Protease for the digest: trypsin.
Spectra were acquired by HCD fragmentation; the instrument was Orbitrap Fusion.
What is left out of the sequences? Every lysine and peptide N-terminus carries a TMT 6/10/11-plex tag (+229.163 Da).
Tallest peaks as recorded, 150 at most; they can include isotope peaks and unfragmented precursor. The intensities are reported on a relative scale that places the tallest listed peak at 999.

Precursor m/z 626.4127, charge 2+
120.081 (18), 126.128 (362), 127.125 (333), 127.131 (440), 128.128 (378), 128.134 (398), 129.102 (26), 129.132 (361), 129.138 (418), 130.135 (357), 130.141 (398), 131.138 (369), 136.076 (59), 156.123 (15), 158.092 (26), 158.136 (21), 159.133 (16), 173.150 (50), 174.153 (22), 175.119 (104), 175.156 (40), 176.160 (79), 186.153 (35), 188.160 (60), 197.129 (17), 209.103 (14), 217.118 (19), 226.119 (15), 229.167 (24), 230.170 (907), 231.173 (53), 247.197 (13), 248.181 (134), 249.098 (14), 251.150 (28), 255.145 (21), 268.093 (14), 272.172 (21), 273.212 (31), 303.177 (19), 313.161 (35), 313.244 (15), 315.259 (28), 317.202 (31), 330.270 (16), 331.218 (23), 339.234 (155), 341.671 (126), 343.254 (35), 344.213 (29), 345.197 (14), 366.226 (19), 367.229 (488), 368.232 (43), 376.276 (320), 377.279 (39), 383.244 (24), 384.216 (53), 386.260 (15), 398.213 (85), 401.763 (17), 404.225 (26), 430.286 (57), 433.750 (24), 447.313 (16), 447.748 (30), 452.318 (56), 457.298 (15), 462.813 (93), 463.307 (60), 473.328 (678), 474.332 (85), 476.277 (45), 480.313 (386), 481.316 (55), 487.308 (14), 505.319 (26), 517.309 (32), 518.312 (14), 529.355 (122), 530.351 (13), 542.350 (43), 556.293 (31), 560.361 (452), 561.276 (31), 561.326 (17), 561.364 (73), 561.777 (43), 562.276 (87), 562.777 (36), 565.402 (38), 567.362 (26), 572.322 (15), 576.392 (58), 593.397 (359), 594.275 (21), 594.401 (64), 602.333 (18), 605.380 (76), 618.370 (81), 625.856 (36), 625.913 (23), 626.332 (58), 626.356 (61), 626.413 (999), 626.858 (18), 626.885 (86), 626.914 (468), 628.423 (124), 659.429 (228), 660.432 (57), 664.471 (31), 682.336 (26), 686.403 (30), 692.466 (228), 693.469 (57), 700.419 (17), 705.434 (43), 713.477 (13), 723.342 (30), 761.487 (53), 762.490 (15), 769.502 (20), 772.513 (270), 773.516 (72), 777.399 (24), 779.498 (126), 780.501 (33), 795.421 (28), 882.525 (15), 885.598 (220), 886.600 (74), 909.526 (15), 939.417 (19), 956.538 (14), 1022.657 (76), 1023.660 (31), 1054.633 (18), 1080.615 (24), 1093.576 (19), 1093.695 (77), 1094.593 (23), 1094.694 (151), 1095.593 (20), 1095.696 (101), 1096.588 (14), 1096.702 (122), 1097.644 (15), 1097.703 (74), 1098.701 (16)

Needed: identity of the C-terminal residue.
Lysine, symbol K.

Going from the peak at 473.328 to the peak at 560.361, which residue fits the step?
A residue mass of 87.032, that of serine (S), matches the observed gap of 87.033.

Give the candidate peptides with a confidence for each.
  HLLVSPK [almost certain]

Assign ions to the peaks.
reporter ion 126.128
reporter ion 127.125
reporter ion 127.131
reporter ion 128.128
reporter ion 128.134
reporter ion 129.132
reporter ion 129.138
reporter ion 130.135
reporter ion 130.141
reporter ion 131.138
whole tag 230.170
whole tag isotope 231.173
a1+ 339.234
b1+ 367.229
b1+ isotope 368.232
y1+ 376.276
y1+ isotope 377.279
a2+ 452.318
y2+ 473.328
y2+ isotope 474.332
b2+ 480.313
b2+ isotope 481.316
y3-H2O+ 542.350
y3+ 560.361
y3+ isotope 561.364
a3+ 565.402
b3+ 593.397
b3+ isotope 594.401
precursor++ 626.413
precursor++ isotope 626.914
y4+ 659.429
y4+ isotope 660.432
a4+ 664.471
b4+ 692.466
b4+ isotope 693.469
b5-H2O+ 761.487
b5-H2O+ isotope 762.490
y5+ 772.513
y5+ isotope 773.516
b5+ 779.498
b5+ isotope 780.501
y6+ 885.598
y6+ isotope 886.600

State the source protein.
Actin-related protein 10, isoform A (Arp10, Q9VWE8), residues 76 to 82.